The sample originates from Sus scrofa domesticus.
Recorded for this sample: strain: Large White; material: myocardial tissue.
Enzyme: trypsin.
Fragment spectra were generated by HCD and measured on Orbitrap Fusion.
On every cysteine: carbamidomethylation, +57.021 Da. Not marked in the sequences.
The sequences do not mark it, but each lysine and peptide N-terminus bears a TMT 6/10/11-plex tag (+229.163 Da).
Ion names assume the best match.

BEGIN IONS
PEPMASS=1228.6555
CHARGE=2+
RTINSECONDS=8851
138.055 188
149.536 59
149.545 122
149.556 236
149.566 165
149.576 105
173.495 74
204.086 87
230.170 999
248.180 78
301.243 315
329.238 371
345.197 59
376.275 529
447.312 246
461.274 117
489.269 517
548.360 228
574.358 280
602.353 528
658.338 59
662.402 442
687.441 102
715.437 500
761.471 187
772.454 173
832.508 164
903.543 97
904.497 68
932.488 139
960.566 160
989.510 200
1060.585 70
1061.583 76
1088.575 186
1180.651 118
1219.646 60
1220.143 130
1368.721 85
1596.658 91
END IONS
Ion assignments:
cleaved tag 230.17
a1 301.24
b1 329.24
y1 376.28
y2 447.31
a2 461.27
b2 489.27
y3 548.36
a3 574.36
b3 602.35
y4 662.40
a4 687.44
b4 715.44
y5 761.47
b5 772.45
y6 832.51
y7 903.54
a6 904.50
b6 932.49
y8 960.57
b7 989.51
a8 1060.59
a8 isotope 1061.58
b8 1088.58
y10 1180.65
p-H2O²⁺ 1219.65
p-NH3²⁺ 1220.14
y12 1368.72
Potential peptides:
  VCLLGCGVSTGYGAAVNTAK, probability 99%
Mods: only the fixed ones; Molecular formula: C100[13C]8H180N26[15N]2O32S2; Calculated monoisotopic mass: 2455.2969 Da; Precursor error: -0.2 ppm; Cleavages seen: 17 of 19; Stretches of unproven order: S9-T10, G11-Y12